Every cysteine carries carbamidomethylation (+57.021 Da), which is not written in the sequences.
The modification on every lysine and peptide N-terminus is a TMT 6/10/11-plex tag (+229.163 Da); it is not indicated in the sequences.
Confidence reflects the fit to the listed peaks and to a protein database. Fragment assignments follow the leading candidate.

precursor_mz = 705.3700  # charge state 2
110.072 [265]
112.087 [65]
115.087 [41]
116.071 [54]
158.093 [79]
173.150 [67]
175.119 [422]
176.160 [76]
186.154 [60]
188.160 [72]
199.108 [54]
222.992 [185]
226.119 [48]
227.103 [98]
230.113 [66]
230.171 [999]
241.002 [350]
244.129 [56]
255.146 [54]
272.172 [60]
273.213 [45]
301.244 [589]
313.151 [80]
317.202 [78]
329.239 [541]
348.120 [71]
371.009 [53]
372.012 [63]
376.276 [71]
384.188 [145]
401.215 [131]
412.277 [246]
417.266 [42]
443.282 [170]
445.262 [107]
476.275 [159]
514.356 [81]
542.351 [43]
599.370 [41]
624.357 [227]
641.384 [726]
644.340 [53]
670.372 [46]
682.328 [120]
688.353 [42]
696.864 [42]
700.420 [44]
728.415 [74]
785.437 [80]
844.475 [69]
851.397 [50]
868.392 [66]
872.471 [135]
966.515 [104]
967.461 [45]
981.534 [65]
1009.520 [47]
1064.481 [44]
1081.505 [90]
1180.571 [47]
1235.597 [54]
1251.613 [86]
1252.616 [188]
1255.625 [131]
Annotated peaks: y(1) +R at 175.119, y(3) +PE at 401.215, y(6) +GSH at 682.328, y(8) +GE at 868.392, y(9) +V at 967.461, y(10) +N at 1081.505, b(1) +V at 329.239, b(2) +N at 443.282, b(3) +V at 542.351, b(4) +G at 599.370, b(5) +E at 728.415, b(6) +G at 785.437, b(7) +S at 872.471, b(8) +H at 1009.520, y(1)-NH3 at 158.093, y(3)-NH3 at 384.188, y(10)-NH3 at 1064.481, a(1) at 301.244, a(3) at 514.356, a(5) at 700.420, a(7) at 844.475, a(8) at 981.534, prec-NH3++ at 696.864, immonium H at 110.072, immonium R-NH3 at 112.087, tag ion at 230.171
Match: VNVGEGSHPER (confidence 99%)
Modified residues: only the fixed ones | Precursor error: -0.5 ppm | Bonds covered: 9 of 10 | Protein: Filamin-C (Flnc, Q8VHX6) | Measured neutral mass: 1408.725 Da

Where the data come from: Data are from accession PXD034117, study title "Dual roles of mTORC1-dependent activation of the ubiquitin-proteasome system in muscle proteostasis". organism=Mus musculus. The sample: material: skeletal muscle. The digesting enzyme was trypsin. Note that the instrument was Q Exactive HF.